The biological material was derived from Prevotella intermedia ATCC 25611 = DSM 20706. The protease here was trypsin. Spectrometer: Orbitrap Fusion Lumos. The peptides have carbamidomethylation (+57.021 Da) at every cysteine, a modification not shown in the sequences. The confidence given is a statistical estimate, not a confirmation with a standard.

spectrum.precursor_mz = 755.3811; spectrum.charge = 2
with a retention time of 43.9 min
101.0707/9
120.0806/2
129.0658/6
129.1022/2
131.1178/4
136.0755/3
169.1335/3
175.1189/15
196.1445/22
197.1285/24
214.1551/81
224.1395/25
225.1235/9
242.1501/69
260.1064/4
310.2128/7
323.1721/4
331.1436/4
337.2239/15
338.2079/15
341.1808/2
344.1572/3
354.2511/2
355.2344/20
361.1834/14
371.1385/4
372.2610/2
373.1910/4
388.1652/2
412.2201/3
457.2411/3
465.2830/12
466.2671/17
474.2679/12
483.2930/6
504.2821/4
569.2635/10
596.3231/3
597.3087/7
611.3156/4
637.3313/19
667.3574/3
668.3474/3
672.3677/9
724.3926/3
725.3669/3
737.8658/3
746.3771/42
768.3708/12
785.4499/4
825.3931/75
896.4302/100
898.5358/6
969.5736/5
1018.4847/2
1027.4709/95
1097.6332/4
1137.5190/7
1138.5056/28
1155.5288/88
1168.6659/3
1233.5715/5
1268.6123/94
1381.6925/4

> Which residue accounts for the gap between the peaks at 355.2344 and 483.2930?
The gap comes to 128.0586. The residue that fits is glutamine (Q), residue mass 128.0586.

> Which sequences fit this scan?
QIIQMAGMYLGER
Confidence: 99%

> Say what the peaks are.
- a1, 101.0707
- internal AG, 129.0658
- Y immonium, 136.0755
- y1, 175.1189
- a2, 214.1551
- b2-H2O, 224.1395
- b2-NH3, 225.1235
- b2, 242.1501
- internal QM, 260.1064
- internal QMA, 331.1436
- b3-H2O, 337.2239
- b3-NH3, 338.2079
- y3-NH3, 344.1572
- b3, 355.2344
- y3, 361.1834
- internal IQM, 373.1910
- internal QMAG, 388.1652
- y4-NH3, 457.2411
- b4-H2O, 465.2830
- b4-NH3, 466.2671
- y4, 474.2679
- b4, 483.2930
- y10-H2O²⁺, 569.2635
- b5-H2O, 596.3231
- b5-NH3, 597.3087
- y5, 637.3313
- b6-H2O, 667.3574
- b6-NH3, 668.3474
- b7-NH3, 725.3669
- prec-H2O²⁺, 746.3771
- y6, 768.3708
- y7, 825.3931
- y8, 896.4302
- b9-H2O, 1018.4847
- y9, 1027.4709
- y10-H2O, 1137.5190
- y10-NH3, 1138.5056
- y10, 1155.5288
- y11, 1268.6123
- y12, 1381.6925

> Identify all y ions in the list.
y1, y3, y4, y5, y6, y7, y8, y9, y10, y11 and y12.

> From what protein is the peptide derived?
DUF4840 domain-containing protein (CLI71_02015, A0A2A6EIA7), residues 171 to 183 (shared; other genes: 7).